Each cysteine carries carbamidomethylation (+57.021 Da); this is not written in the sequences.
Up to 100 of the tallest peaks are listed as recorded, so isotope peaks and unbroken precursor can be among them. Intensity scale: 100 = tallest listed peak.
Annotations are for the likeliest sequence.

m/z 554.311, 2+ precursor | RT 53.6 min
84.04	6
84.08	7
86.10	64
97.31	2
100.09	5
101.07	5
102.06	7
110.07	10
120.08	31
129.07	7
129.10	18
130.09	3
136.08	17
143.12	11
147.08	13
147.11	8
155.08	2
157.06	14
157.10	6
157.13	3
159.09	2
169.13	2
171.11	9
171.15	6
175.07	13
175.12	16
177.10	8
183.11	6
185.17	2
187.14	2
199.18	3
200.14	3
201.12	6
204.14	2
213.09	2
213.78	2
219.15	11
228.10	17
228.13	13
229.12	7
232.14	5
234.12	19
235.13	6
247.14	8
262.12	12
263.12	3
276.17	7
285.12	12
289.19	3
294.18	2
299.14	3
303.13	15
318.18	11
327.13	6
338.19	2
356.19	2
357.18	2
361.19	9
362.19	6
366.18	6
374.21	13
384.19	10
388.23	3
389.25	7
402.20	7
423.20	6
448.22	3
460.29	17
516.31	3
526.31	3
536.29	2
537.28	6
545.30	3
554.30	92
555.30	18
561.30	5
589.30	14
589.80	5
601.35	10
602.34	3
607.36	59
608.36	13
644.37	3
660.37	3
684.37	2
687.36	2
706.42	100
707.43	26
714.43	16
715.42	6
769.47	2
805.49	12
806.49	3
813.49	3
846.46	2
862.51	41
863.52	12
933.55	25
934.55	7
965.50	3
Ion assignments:
175.12: y(1)
276.17: y(2)
389.25: y(3)
460.29: y(4)
607.36: y(5)
706.42: y(6)
805.49: y(7)
862.51: y(8)
933.55: y(9)
175.07: b(2)
303.13: b(4)
402.20: b(5)
157.06: b(2)-H2O
228.10: b(3)-H2O
285.12: b(4)-H2O
384.19: b(5)-H2O
147.08: a(2)
374.21: a(5)
101.07: AG-CO internal
129.07: AG internal
129.10: GV-CO internal
157.10: GV internal
219.15: VF-CO internal
228.13: AGV internal
247.14: VF internal
318.18: VFA internal
86.10: imm. L/I
120.08: imm. F
608.36: y(5) 13C
707.43: y(6) 13C
806.49: y(7) 13C
863.52: y(8) 13C
Candidates, best first:
#1 SSAGVVFAITR	very strong
Calculated mass: 1106.6084 Da; Explained intensity: 58%; Taxon: Homo sapiens; Neutral mass: 1106.607 Da; Residues the ladder does not order: none

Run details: organism=Homo sapiens. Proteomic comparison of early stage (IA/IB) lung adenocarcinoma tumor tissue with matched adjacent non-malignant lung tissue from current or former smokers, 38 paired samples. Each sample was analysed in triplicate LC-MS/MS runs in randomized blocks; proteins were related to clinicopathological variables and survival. The sample: material: lung tissue; clinical group: adjacent non-malignant lung tissue; method: nanoLC-MS/MS, Q Exactive Plus, data-dependent, label-free. How were the ions fragmented? By HCD.